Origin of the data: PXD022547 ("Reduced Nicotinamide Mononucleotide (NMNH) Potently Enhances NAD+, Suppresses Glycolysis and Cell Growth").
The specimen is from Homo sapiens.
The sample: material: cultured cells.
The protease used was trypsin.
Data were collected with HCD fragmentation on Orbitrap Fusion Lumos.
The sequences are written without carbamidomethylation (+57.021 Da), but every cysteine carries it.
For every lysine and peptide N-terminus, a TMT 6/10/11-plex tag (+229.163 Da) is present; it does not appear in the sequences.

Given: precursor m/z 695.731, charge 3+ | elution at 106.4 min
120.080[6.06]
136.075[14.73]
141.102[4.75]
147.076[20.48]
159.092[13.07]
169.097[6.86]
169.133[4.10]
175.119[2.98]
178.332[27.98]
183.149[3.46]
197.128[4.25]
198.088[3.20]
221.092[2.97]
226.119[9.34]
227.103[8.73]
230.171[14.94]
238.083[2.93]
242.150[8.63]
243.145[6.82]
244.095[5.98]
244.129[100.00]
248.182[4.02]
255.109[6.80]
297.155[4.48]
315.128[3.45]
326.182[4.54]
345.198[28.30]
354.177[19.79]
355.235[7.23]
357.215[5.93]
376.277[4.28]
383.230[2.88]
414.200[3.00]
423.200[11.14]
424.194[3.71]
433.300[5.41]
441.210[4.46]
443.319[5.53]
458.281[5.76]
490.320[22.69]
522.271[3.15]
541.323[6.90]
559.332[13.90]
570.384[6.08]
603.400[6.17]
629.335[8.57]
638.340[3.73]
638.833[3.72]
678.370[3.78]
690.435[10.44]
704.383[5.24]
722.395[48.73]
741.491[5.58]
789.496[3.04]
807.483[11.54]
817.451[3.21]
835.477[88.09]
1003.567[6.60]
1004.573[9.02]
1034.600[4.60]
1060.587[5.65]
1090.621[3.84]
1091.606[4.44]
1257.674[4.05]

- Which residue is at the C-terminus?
  Q = glutamine.

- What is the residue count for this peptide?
  Its length is 17 residues.

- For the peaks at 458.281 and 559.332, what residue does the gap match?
  Observed difference: 101.051. Matching residue: threonine (T). Residue mass: 101.048.

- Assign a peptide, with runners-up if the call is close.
  N(+0.98)ITYLPAGQSVLLQLPQ
Conf.: secure

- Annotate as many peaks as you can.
  136.08 (imm Y) | 141.10 (PA-CO internal) | 147.08 (y1) | 169.10 (PA internal) | 226.12 (y2-H2O) | 227.10 (y2-NH3) | 230.17 (intact tag) | 242.15 (LQ internal) | 244.13 (y2) | 345.20 (b1) | 354.18 (PAGQ internal) | 355.24 (LLQ internal) | 357.22 (y3) | 441.21 (PAGQS internal) | 458.28 (b2) | 541.32 (b3-H2O) | 559.33 (b3) | 704.38 (b4-H2O) | 722.40 (b4) | 807.48 (a5) | 835.48 (b5) | 1003.57 (b7) | 1060.59 (b8) | 1257.67 (b10-H2O)

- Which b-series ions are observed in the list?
  b1, b2, b3, b4, b5, b7 and b8.

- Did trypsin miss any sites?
  The peptide contains none.